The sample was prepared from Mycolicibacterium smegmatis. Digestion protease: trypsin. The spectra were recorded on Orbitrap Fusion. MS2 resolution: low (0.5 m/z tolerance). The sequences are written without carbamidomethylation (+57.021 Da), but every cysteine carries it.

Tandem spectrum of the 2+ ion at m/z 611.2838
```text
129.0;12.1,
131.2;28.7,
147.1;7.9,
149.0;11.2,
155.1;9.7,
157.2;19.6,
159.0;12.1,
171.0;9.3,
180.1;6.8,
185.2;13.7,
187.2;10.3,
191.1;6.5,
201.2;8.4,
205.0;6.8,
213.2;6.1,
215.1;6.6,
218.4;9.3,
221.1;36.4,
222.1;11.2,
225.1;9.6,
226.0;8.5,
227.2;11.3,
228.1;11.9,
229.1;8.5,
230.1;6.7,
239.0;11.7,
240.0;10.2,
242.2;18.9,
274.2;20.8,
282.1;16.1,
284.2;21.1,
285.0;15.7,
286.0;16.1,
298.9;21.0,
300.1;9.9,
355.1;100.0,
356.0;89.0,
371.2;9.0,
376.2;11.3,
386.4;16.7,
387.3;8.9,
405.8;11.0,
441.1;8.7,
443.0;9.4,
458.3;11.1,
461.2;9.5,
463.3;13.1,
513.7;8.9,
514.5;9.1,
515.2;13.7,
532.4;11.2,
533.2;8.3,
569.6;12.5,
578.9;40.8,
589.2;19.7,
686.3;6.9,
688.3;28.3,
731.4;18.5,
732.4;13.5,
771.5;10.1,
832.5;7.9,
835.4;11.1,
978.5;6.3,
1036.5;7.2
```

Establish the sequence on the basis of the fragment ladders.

A neutral mass of 1220.553 Da follows from the precursor at m/z 611.2838 with charge 2+.

y ions in order from the C-terminus, measured from water plus a proton (19.018):
y1 147.1: +128.1 = K/Q
y2 284.2: +137.1 = H
y3 371.2: +87.0 = S
y4 458.3: +87.1 = S
y5 589.2: +130.9 = M
y6 688.3: +99.1 = V
y7 835.4: +147.1 = tentatively F, or M(+15.99)
Delta mass, final y ion to intact peptide (MH+): 386.2 = an open gap

b series, read from the N-terminus, starting from a proton (1.007):
b2 159.0: +158.0 = possibly A + S, or G + T
b3 274.2: +115.2 = D

Given the precursor mass, the b ion at 274.2 and the y ion at 835.4 break bonds that are 113.0 apart: L/I

Partial sequence: <gap 158.0>DL<gap 147.1>VMSSH(K/Q). I and L are not distinguished.

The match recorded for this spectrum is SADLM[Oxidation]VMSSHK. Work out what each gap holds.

- SA: calculated 158.069, observed 158.0
- M[Oxidation]: calculated 147.035, observed 147.1
Its calculated mass is 1220.553 Da, and the precursor gives 1220.553.

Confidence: very strong, 99%
Fragment annotation: 129.0 y1-18; 131.2 a2; 147.1 y1; 159.0 b2; 274.2 b3; 284.2 y2; 371.2 y3; 458.3 y4; 532.4 y9^2; 589.2 y5; 688.3 y6; 835.4 y7